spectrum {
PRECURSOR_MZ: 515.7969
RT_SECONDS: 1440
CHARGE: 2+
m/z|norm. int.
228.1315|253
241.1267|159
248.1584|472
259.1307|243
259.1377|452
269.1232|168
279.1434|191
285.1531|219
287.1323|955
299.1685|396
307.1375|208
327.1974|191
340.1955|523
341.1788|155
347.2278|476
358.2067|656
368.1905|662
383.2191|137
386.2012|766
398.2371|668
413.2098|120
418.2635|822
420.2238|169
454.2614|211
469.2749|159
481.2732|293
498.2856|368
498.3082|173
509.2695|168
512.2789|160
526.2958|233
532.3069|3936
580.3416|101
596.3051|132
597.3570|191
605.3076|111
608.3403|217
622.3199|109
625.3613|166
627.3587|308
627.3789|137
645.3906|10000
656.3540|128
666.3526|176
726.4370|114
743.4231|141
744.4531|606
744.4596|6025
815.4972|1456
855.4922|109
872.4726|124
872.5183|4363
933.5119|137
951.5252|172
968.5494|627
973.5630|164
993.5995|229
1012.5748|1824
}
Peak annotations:
228.1315,internal IN
248.1584,y2
259.1377,a4
269.1232,b4-18
285.1531,internal NAV
287.1323,b4
299.1685,internal INA
347.2278,y3
358.2067,a5
368.1905,b5-18
386.2012,b5
398.2371,internal AVIN
418.2635,y4
481.2732,b6-18
532.3069,y5
596.3051,b7-17
627.3789,y6-18
645.3906,y6
666.3526,b8-18
744.4596,y7
815.4972,y8
855.4922,y9-17
872.5183,y9
973.5630,y10
Peptide call: GTGAVINAVTK
Certainty: 99%
Modified residues: none
Molecular formula: C44H79N13O15
Precursor error: -2.5 ppm
Matched intensity: 79%
Protein match: OAR protein (CCNA_00974, A0A0H3C6X0)
Location: 256-266
Organism: Caulobacter vibrioides
Precursor neutral mass: 1029.579 Da
Order not fixed by the main ion series: T10-K11

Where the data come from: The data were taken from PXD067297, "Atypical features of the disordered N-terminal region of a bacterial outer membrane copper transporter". Source organism: Caulobacter vibrioides NA1000. The sample: strain: NA1000; medium: PYE. Enzymatic digestion was performed using trypsin. Measured on timsTOF Pro.